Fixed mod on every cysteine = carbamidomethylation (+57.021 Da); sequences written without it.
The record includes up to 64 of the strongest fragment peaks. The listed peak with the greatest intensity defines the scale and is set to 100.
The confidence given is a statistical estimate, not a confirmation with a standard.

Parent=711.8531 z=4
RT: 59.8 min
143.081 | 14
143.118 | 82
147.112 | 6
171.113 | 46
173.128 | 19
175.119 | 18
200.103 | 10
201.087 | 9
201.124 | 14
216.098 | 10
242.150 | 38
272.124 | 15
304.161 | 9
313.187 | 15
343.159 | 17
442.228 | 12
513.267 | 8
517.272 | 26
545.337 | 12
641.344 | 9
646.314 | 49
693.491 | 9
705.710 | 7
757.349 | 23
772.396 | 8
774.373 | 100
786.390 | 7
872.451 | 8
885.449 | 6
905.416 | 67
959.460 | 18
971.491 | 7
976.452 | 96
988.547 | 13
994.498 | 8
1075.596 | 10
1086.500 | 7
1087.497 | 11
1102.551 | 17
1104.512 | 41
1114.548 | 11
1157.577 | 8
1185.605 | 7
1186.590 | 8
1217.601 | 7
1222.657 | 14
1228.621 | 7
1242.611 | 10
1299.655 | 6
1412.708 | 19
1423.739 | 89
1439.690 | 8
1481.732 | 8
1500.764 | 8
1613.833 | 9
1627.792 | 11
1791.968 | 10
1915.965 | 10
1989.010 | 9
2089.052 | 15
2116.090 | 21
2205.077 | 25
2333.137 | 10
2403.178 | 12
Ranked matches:
1. AVAAEAQDTATRVQSQLQAMQENVER, probability 0.99
Modifications: none; Explained intensity: 67%; Backbone bonds with an ion: 18 of 25; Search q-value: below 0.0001; Neutral mass: 2843.383 Da
Assignments: y1 +R (175.119), y2 +E (304.161), y4 +NV (517.272), y5 +E (646.314), y6 +Q (774.373), y7 +M (905.416), y8 +A (976.452), y9 +Q (1104.512), y10 +L (1217.601), y17++ (994.498), y18 +T (2089.052), y19++ +D (1102.551), y21 +AQ (2403.178), b2 +AV (171.113), b3 +A (242.150), b4 +A (313.187), b5 +E (442.228), b6 +A (513.267), b14 (1412.708), b16 +SQ (1627.792), y6-NH3 (757.349), y9-H2O (1086.500), y9-NH3 (1087.497), y20-H2O++ (1157.577), b15-H2O (1481.732), a2 (143.118), internal AA (143.081), internal AQ (200.103), internal AE (201.087), internal QS (216.098), internal AAE (272.124), internal ENV (343.159)

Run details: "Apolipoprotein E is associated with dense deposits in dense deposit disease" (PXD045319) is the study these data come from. organism=Homo sapiens. Sample details: material: laser-microdissected glomeruli (FFPE kidney biopsy); clinical group: C3 glomerulonephritis. Cleaved with trypsin.